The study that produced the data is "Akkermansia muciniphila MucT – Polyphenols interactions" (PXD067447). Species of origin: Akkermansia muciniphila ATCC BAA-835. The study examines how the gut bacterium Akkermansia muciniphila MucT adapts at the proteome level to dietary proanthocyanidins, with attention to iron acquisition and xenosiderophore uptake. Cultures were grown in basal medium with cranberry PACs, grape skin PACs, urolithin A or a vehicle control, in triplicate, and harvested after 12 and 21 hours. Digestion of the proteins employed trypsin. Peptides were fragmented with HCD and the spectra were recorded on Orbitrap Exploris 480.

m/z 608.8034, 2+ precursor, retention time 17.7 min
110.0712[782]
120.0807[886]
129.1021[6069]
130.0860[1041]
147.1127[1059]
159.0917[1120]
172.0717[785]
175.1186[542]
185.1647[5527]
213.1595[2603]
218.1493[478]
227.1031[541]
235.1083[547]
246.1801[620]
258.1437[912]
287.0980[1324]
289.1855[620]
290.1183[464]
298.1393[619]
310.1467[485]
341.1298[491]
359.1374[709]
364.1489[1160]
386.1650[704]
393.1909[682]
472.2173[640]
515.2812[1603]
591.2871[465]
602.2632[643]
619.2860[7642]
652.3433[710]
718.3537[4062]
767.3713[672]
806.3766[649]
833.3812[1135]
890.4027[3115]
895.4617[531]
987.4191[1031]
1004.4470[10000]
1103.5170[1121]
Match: IVNGDVPESMR
Confidence: 99%
Runners-up: none close
Modified residues: none
Backbone bonds with an ion: 8 of 10
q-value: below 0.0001
Protein: Chaperone protein ClpB (clpB, B2UQD4)
Protein positions: 222-232
Measured neutral mass: 1215.592 Da
Peak labels: 175.1186: y1; 393.1909: y3; 619.2860: y5; 310.1467: y5++; 718.3537: y6; 833.3812: y7; 890.4027: y8; 1004.4470: y9; 1103.5170: y10; 213.1595: b2; 602.2632: y5-NH3; 987.4191: y9-NH3; 185.1647: a2; 172.0717: NG internal; 227.1031: PE internal; 287.0980: NGD internal; 386.1650: VNGD internal